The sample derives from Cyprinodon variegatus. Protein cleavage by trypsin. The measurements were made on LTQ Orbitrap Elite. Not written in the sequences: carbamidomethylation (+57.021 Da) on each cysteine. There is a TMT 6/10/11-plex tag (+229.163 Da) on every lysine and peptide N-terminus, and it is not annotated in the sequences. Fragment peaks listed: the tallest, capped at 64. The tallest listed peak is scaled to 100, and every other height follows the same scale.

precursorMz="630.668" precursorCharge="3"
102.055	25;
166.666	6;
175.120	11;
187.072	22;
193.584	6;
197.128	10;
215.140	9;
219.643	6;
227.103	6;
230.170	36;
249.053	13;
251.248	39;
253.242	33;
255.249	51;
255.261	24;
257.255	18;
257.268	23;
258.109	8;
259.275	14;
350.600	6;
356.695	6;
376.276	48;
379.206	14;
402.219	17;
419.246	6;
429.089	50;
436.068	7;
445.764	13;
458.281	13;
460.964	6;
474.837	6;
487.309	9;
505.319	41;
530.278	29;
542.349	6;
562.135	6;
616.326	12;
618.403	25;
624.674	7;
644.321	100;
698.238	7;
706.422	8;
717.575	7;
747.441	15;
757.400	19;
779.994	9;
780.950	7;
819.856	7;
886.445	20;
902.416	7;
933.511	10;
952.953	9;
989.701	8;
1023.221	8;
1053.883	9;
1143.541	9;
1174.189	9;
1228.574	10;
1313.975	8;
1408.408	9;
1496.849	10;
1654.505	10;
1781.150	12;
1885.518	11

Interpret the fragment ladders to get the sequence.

Taking the precursor at m/z 630.668 with its charge of 3+, we get a neutral mass of 1888.982 Da.

The y ions, taken from the C-terminus, build up from water plus a proton (19.018):
y1 376.276: +357.258 = K(+229.16)
y2 505.319: +129.043 = E
y3 618.403: +113.084 = L/I
y4 747.441: +129.038 = E
y? 933.511: +186.070 = a gap, perhaps W, or A + D, or E + G
Step from the final y ion to the whole peptide (MH+): 956.48 = an unread stretch

b ions, from the N-terminus, starting at a proton (1.007):
b2 402.219: +401.212 = a gap, perhaps D + G, after taking off the terminal +229.16
b3 530.278: +128.059 = Q
b4 644.321: +114.043 = N
b5 757.400: +113.079 = L/I
b6 886.445: +129.045 = E
b? 1143.541: +257.096 = a gap, perhaps C(+57.02) + P, or E + Q

b 886.445 plus y 933.511 differs from the neutral mass plus two protons by 71.04 = A

Together the steps give [gap 401.212]QNLEA[gap 186.070]ELEK, with each open stretch written as its mass. I and L are not distinguished.

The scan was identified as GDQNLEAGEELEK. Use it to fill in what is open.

401.212 = (+229.16)-GD (calculated 401.211)
186.070 = GE (calculated 186.064)
Whole peptide: calculated 1888.978 Da, measured 1888.982.

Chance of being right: 99%
Explained peaks: Imm-E 102.055; intact tag 230.170; internal EAG 258.109; y1 376.276; b2 402.219; y2-H2O 487.309; y2 505.319; b3 530.278; a4 616.326; y3 618.403; b4 644.321; y4 747.441; b5 757.400; b6 886.445; y6 933.511; b9 1143.541